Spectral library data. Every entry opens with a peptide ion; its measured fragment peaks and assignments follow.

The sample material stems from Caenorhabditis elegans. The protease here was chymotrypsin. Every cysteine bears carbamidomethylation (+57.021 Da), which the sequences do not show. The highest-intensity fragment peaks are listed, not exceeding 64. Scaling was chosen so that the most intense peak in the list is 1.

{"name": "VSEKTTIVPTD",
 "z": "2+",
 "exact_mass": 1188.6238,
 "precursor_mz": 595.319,
 "m_z": [129.102,159.113,171.113,181.097,183.149,185.165,187.108,197.129,199.108,211.108,213.160,215.139,217.082,228.135,235.093,240.135,245.077,258.145,287.151,298.140,298.176,314.135,316.187,327.203,332.146,333.177,345.178,357.214,397.245,426.236,431.214,444.246,444.283,509.273,515.357,525.341,527.284,543.313,543.352,545.294,555.315,610.320,626.355,628.332,636.372,642.347,644.362,646.342,654.383,660.358,672.394,709.389,713.421,723.405,727.400,731.431,741.415,745.410,759.425,801.454,822.474,829.505,840.483,858.494],
 "rel": [0.145,0.029,0.272,0.020,0.039,0.056,0.047,0.031,0.462,0.022,0.042,0.022,0.062,0.137,0.335,0.065,0.102,0.048,0.036,0.035,0.103,0.161,0.055,0.024,1.000,0.020,0.029,0.030,0.024,0.022,0.048,0.083,0.030,0.042,0.031,0.043,0.058,0.045,0.093,0.072,0.020,0.059,0.029,0.108,0.020,0.026,0.029,0.109,0.045,0.037,0.035,0.034,0.022,0.053,0.072,0.078,0.154,0.056,0.237,0.037,0.048,0.058,0.106,0.134],
 "ion": ["","a2","internal-PT-CO","internal-PT-H2O","","internal-IV-CO","b2","internal-VP","internal-PT","","internal-IV","internal-TI","y2-H2O","","y2","internal-EK-H2O","","internal-EK","","b3-H2O","internal-VPT","y3-H2O","internal-TTI","","y3","","internal-SEK","","","b4-H2O","y4","b4","internal-KTTI","","","","b5-H2O","","","b5","","","","b6-H2O","","","","b6","","","","","","","","a7","b7-H2O","","b7","","","","b8-H2O","b8"]}
Certainty: 0.99

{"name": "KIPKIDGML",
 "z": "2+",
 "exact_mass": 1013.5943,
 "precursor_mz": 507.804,
 "m_z": [101.107,104.053,120.080,129.102,132.102,157.134,166.086,173.129,183.077,185.165,197.165,200.103,212.103,213.160,214.192,224.176,226.155,233.165,240.134,242.150,242.187,247.129,261.160,263.143,270.182,283.669,286.140,304.096,306.145,313.187,321.229,323.172,331.234,339.240,341.183,371.193,385.209,389.186,417.181,454.267,499.290,511.288,529.245,545.275,548.276,566.330,570.326,573.272,594.325,614.334,624.316,642.329,660.339,676.370,755.413,773.423,790.483,803.329,803.435,807.509,820.457,830.437,883.506,886.508],
 "rel": [0.019,0.036,0.065,1.000,0.096,0.019,0.042,0.019,0.045,0.020,0.183,0.117,0.021,0.023,0.037,0.081,0.218,0.094,0.056,0.048,0.102,0.038,0.065,0.026,0.029,0.030,0.040,0.025,0.020,0.027,0.037,0.019,0.025,0.191,0.044,0.019,0.039,0.028,0.050,0.194,0.023,0.070,0.033,0.053,0.043,0.175,0.019,0.021,0.027,0.042,0.018,0.388,0.045,0.051,0.081,0.724,0.020,0.030,0.022,0.061,0.025,0.027,0.031,0.035],
 "ion": ["a1","imm(M)","","","y1","","","","","","","","","","a2","b2-H2O","","","","","b2","","","y2","","","internal-IDG","internal-DGM","","","b3-H2O","","","b3","","","","","y4-H2O","internal-PKID","precursor-NH3^2+","internal-PKIDG","","","y5","","","","","","","internal-PKIDGM","","y6","y7-H2O","y7","","","","","","","b8","y8"]}
Certainty: 0.99

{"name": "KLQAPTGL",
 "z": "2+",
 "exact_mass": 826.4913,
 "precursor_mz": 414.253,
 "m_z": [129.102,132.102,141.102,143.118,155.118,159.077,169.097,171.113,181.097,181.134,189.124,195.113,197.165,199.108,212.140,214.192,224.140,224.176,238.119,242.150,242.187,252.134,256.130,270.145,272.161,280.130,283.177,290.171,300.156,313.187,313.224,325.224,327.166,335.208,352.235,369.213,370.245,380.193,387.224,396.261,406.245,410.240,412.292,420.188,423.271,424.256,427.267,441.283,453.283,458.261,469.313,497.308,576.351,593.378,604.347,611.388,617.305,621.372,633.373,639.383,650.399,677.399,678.393,696.404],
 "rel": [0.283,1.000,0.120,0.704,0.128,0.130,0.141,0.309,0.126,0.064,0.914,0.222,0.096,0.283,0.201,0.056,0.044,0.172,0.111,0.202,0.134,0.083,0.228,0.111,0.058,0.045,0.123,0.152,0.072,0.255,0.086,0.125,0.097,0.092,0.329,0.127,0.321,0.056,0.335,0.193,0.052,0.048,0.051,0.048,0.094,0.232,0.053,0.968,0.046,0.105,0.067,0.059,0.079,0.105,0.079,0.064,0.042,0.115,0.102,0.071,0.078,0.174,0.045,0.093],
 "ion": ["","y1","internal-AP-CO","","","internal-TG","internal-AP","y2-H2O","internal-PT-H2O","","y2","","","internal-PT","b4-H2O^2+","a2","","b2-H2O","internal-PTG-H2O","internal-LQ","b2","internal-APT-H2O","internal-PTG","internal-APT","y3-H2O","","","y3","","internal-LQA","","","internal-APTG","","b3-H2O","y4-H2O","b3","","y4","","","internal-LQAP","","","b4-H2O","b4-NH3","","b4","","y5","","","","","","a6","","b6-H2O","","b6","","","b7-H2O","b7"]}
Certainty: 0.99